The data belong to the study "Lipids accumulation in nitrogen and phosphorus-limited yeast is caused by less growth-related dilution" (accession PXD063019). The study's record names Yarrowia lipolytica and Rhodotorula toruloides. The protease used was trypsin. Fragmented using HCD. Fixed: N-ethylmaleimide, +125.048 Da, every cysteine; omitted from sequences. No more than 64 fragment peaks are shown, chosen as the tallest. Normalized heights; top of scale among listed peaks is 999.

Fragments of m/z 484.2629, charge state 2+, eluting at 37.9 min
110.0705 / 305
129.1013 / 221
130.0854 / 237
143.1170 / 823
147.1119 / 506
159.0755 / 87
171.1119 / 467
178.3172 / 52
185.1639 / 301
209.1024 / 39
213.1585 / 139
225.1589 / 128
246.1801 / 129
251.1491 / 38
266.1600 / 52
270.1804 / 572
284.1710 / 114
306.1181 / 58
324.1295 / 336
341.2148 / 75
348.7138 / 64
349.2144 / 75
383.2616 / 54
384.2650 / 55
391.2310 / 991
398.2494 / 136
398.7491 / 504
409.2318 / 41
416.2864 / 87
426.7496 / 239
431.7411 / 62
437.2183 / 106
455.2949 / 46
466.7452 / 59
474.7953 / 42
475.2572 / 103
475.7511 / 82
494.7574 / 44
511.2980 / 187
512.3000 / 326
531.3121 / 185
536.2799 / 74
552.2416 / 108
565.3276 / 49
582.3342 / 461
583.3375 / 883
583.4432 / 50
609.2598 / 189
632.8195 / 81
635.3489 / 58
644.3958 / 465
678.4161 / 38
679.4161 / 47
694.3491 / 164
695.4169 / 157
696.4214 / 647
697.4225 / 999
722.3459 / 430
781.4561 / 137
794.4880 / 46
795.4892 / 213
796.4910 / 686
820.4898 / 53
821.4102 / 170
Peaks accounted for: 147.1119 y1 +K | 246.1801 y2 +V | 416.2864 y4 +GL | 531.3121 y5 +D | 266.1600 y5^2 | 644.3958 y6 +L | 781.4561 y7 +H | 391.2310 y7^2 | 426.7496 y8^2 +A | 324.1295 b3 +DAH | 437.2183 b4 +L | 552.2416 b5 +D | 609.2598 b6 +G | 722.3459 b7 +L | 821.4102 b8 +V | 129.1013 y1-H2O | 130.0854 y1-NH3 | 306.1181 b3-H2O | 159.0755 a2 | 694.3491 a7 | 475.2572 p-H2O^2 | 475.7511 p-NH3^2 | 110.0705 Imm-H
Peptide candidates:
  DAHLDGLVK (99%)
Modifications: none
Calculated mass: 966.5134 Da
Intensity explained: 37%
Backbone bonds with an ion: 8 of 8
Residues whose order the peaks leave open: none
Probable co-eluting peptide: GIVIAGGLHK, 2+, precursor 482.80. Ions: 171.1119 b2 | 270.1804 b3 | 284.1710 y2 | 383.2616 b4 | 511.2980 y5 | 582.3342 y6 | 695.4169 y7 | 794.4880 y8